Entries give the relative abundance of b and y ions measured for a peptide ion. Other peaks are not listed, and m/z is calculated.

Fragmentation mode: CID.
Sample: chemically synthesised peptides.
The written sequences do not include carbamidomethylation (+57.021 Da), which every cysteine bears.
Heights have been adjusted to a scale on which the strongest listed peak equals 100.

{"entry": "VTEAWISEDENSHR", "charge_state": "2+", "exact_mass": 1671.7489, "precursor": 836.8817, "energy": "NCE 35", "mz_values": [312.178, 330.166, 399.210, 401.203, 513.253, 543.744, 587.282, 636.784, 642.295, 672.302, 700.366, 736.824, 757.322, 787.398, 886.365, 916.441, 973.397, 1031.468, 1086.481, 1160.511, 1272.560, 1274.554, 1343.597, 1361.586, 1472.640, 1498.645], "intensity_values": [3, 1, 4, 5, 6, 3, 12, 12, 12, 21, 11, 16, 16, 10, 15, 2, 100, 3, 50, 2, 18, 2, 5, 1, 1, 4], "annotation": ["y2", "b3", "y3", "b4", "y4", "y9^2+", "b5", "y10^2+", "y5", "y11^2+", "b6", "y12^2+", "y6", "b7", "y7", "b8", "y8", "b9", "y9", "b10", "y10", "b11", "y11", "b12", "y12", "b13"]}

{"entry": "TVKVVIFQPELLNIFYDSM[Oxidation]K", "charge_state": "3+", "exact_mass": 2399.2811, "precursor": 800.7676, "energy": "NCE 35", "mz_values": [294.148, 329.218, 381.180, 394.257, 428.287, 458.287, 460.215, 496.207, 506.813, 517.237, 527.355, 571.334, 573.779, 627.876, 630.321, 640.439, 659.271, 684.419, 694.842, 741.440, 743.368, 787.508, 806.339, 807.398, 871.516, 880.932, 915.566, 919.423, 937.474, 953.048, 987.008, 1010.561, 1012.619, 1033.466, 1036.542, 1054.077, 1100.590, 1127.595, 1141.662, 1146.550, 1150.124, 1254.746, 1259.634, 1367.830, 1485.729], "intensity_values": [2, 1, 14, 2, 4, 10, 6, 25, 1, 2, 8, 5, 4, 27, 6, 25, 56, 33, 3, 26, 100, 29, 17, 20, 28, 12, 63, 23, 7, 35, 5, 29, 3, 60, 3, 2, 8, 11, 4, 19, 2, 8, 6, 1, 11], "annotation": ["y2", "b3", "y3", "b7^2+", "b4", "b8^2+", "y7^2+", "y4", "b9^2+", "y8^2+", "b5", "b10^2+", "y9^2+", "b11^2+", "y10^2+", "b6", "y5", "b12^2+", "y11^2+", "b13^2+", "y12^2+", "b7", "y6", "y13^2+", "b15^2+", "y14^2+", "b8", "y7", "y15^2+", "b16^2+", "y16^2+", "b17^2+", "b9", "y8", "y17^2+", "b18^2+", "y18^2+", "b19^2+", "b10", "y9", "y19^2+", "b11", "y10", "b12", "y12"]}

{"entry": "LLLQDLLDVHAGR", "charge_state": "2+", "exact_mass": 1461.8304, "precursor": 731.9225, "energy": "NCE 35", "mz_values": [227.175, 232.140, 303.178, 340.259, 440.236, 468.318, 498.267, 539.305, 562.296, 583.345, 618.838, 654.332, 675.380, 696.429, 767.416, 809.513, 880.500, 924.540, 995.527, 1023.608, 1123.585, 1160.667, 1231.704, 1236.670, 1288.726], "intensity_values": [7, 5, 13, 6, 44, 4, 3, 44, 19, 15, 100, 59, 15, 15, 51, 9, 32, 18, 52, 9, 22, 18, 12, 11, 3], "annotation": ["b2", "y2", "y3", "b3", "y4", "b4", "y9^2+", "y5", "y10^2+", "b5", "y11^2+", "y6", "y12^2+", "b6", "y7", "b7", "y8", "b8", "y9", "b9", "y10", "b10", "b11", "y11", "b12"]}

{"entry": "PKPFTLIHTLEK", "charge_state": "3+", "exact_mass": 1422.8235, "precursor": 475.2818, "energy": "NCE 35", "mz_values": [226.155, 314.177, 370.719, 389.239, 399.250, 467.779, 470.276, 490.287, 551.319, 599.845, 627.346, 639.366, 663.893, 684.408, 740.430, 954.562], "intensity_values": [13, 2, 1, 1, 3, 1, 3, 3, 2, 100, 5, 4, 5, 2, 3, 2], "annotation": ["b2", "y5^2+", "y6^2+", "y3", "b7^2+", "b8^2+", "b4", "y4", "y9^2+", "y10^2+", "y5", "b11^2+", "y11^2+", "b6", "y6", "y8"]}

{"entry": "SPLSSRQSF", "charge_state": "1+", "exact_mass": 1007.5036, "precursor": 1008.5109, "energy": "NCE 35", "mz_values": [298.176, 381.177, 385.208, 472.240, 537.278, 624.310, 628.341, 711.342, 756.400, 824.426, 843.432, 921.479], "intensity_values": [6, 3, 6, 5, 11, 18, 100, 34, 22, 28, 45, 15], "annotation": ["b3", "y3", "b4", "b5", "y4", "y5", "b6", "y6", "b7", "y7", "b8", "y8"]}

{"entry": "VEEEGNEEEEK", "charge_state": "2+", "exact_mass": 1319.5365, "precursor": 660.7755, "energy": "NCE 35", "mz_values": [229.118, 276.155, 358.161, 405.198, 417.677, 482.199, 487.203, 534.241, 544.225, 546.720, 611.241, 777.326, 787.310, 834.348, 916.353, 963.390, 1045.396, 1092.433, 1174.438, 1221.475], "intensity_values": [32, 8, 13, 10, 1, 3, 21, 21, 4, 26, 14, 12, 5, 66, 5, 45, 7, 100, 6, 4], "annotation": ["b2", "y2", "b3", "y3", "y7^2+", "y8^2+", "b4", "y4", "b5", "y9^2+", "y10^2+", "y6", "b7", "y7", "b8", "y8", "b9", "y9", "b10", "y10"]}

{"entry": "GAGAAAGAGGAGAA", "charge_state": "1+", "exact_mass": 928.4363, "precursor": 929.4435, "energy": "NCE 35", "mz_values": [328.162, 403.194, 456.220, 474.231, 527.257, 531.252, 584.279, 602.289, 641.300, 673.326, 712.337, 744.363, 769.359, 801.385, 840.396], "intensity_values": [2, 1, 3, 9, 8, 9, 10, 16, 20, 10, 15, 5, 44, 6, 100], "annotation": ["b5", "y6", "b7", "y7", "b8", "y8", "b9", "y9", "b10", "y10", "b11", "y11", "b12", "y12", "b13"]}

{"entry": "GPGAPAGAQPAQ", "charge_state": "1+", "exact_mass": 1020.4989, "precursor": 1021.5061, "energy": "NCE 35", "mz_values": [315.166, 380.193, 443.225, 451.230, 508.251, 571.283, 579.289, 642.321, 707.347, 739.373, 804.400, 810.410, 867.432, 875.437, 964.485], "intensity_values": [4, 2, 6, 7, 7, 6, 5, 3, 66, 100, 6, 9, 12, 43, 1], "annotation": ["y3", "b5", "y4", "b6", "b7", "y6", "b8", "y7", "b9", "y8", "b10", "y9", "y10", "b11", "y11"]}

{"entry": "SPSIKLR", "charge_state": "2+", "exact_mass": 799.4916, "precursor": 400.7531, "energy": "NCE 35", "mz_values": [175.119, 185.092, 265.195, 272.124, 288.203, 308.711, 313.697, 357.237, 385.208, 416.298, 513.303, 529.382, 616.414, 626.387, 713.467], "intensity_values": [8, 19, 2, 6, 15, 100, 2, 73, 5, 48, 2, 41, 59, 7, 2], "annotation": ["y1", "b2", "y4^2+", "b3", "y2", "y5^2+", "b6^2+", "y6^2+", "b4", "y3", "b5", "y4", "y5", "b6", "y6"]}

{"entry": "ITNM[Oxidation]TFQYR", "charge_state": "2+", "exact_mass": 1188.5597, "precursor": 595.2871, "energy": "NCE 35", "mz_values": [175.119, 215.139, 329.182, 338.182, 431.200, 466.241, 476.217, 488.221, 538.745, 577.265, 613.309, 714.357, 724.333, 852.392, 861.392, 975.435, 1015.455, 1076.483], "intensity_values": [3, 8, 4, 28, 4, 25, 12, 100, 56, 23, 34, 48, 5, 9, 21, 51, 5, 9], "annotation": ["y1", "b2", "b3", "y2", "y6^2+", "y3", "b4", "y7^2+", "y8^2+", "b5", "y4", "y5", "b6", "b7", "y6", "y7", "b8", "y8"]}

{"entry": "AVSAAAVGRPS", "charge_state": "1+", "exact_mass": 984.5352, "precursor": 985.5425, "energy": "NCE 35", "mz_values": [329.182, 400.219, 416.225, 471.256, 515.294, 570.325, 586.331, 627.346, 657.368, 728.405, 783.447, 815.437, 880.500, 914.505], "intensity_values": [1, 8, 3, 22, 3, 12, 5, 3, 5, 7, 100, 5, 19, 2], "annotation": ["b4", "b5", "y4", "b6", "y5", "b7", "y6", "b8", "y7", "y8", "b9", "y9", "b10", "y10"]}

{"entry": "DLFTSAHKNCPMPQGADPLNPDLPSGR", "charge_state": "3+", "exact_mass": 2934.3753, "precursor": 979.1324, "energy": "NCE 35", "mz_values": [416.225, 529.309, 533.288, 587.769, 644.336, 701.816, 741.389, 750.342, 767.386, 772.362, 814.371, 842.882, 855.432, 878.401, 881.433, 900.457, 935.914, 961.448, 968.516, 1014.500, 1018.470, 1040.983, 1065.569, 1082.517, 1098.004, 1146.530, 1151.047, 1174.531, 1180.596, 1186.565, 1204.044, 1230.081, 1251.633, 1260.586, 1280.605, 1308.654, 1381.139, 1402.624, 1436.713, 1533.766, 1755.794, 1870.821], "intensity_values": [10, 33, 3, 1, 2, 7, 29, 3, 27, 4, 7, 2, 12, 12, 6, 5, 100, 10, 6, 2, 1, 6, 68, 6, 30, 3, 13, 7, 8, 5, 32, 3, 4, 10, 5, 8, 2, 19, 8, 11, 1, 4], "annotation": ["y4", "y5", "y10^2+", "b10^2+", "y6", "b12^2+", "y7", "b13^2+", "y15^2+", "b7", "b14^2+", "b15^2+", "y8", "b16^2+", "y17^2+", "b8", "b17^2+", "y18^2+", "y9", "b9", "y19^2+", "b19^2+", "y10", "y20^2+", "b20^2+", "b21^2+", "y21^2+", "b10", "y11", "y22^2+", "b22^2+", "y23^2+", "y12", "b23^2+", "y24^2+", "y13", "b26^2+", "b12", "y14", "y15", "b16", "b17"]}